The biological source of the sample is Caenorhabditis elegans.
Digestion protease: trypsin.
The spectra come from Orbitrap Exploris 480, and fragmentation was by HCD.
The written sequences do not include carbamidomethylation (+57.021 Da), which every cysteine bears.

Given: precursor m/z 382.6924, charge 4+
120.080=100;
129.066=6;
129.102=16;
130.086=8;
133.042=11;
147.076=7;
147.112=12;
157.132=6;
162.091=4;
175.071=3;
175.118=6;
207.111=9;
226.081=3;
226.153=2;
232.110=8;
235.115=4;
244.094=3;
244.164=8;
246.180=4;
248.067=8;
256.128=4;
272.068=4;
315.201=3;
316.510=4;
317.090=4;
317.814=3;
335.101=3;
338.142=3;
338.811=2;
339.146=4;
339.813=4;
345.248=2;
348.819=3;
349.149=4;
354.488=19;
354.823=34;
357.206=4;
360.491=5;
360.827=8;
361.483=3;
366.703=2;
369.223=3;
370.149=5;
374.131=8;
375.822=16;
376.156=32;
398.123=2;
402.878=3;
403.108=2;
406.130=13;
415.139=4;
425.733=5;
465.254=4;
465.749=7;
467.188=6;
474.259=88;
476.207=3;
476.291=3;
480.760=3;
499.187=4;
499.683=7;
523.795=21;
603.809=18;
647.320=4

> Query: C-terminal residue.
Arginine, symbol R.

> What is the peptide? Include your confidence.
FSSCVPHTSRPPR
Confidence: 99%

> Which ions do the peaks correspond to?
120.080 [immonium F]; 133.042 [immonium C(cam)]; 147.076 [internal-SS-CO]; 175.071 [internal-SS]; 175.118 [y1]; 207.111 [a2]; 248.067 [internal-SC]; 316.510 [y8+++]; 317.090 [internal-SSC-H2O]; 335.101 [internal-SSC]; 357.206 [y6++]; 369.223 [y3]; 402.878 [y10+++]; 425.733 [y7++]; 465.254 [y8-H2O++]; 465.749 [y8-NH3++]; 474.259 [y8++]; 523.795 [y9++]; 603.809 [y10++]; 647.320 [y11++]

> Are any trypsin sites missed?
Missed sites: 0.

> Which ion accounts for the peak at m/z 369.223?
Identity of m/z 369.223: y3 - the last 3 residues (PPR), charge 1+.

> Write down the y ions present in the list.
y1, y3, y6, y7, y8, y9, y10 and y11.

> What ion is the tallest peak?
m/z 120.080 is due to immonium F, that is, the immonium ion of phenylalanine.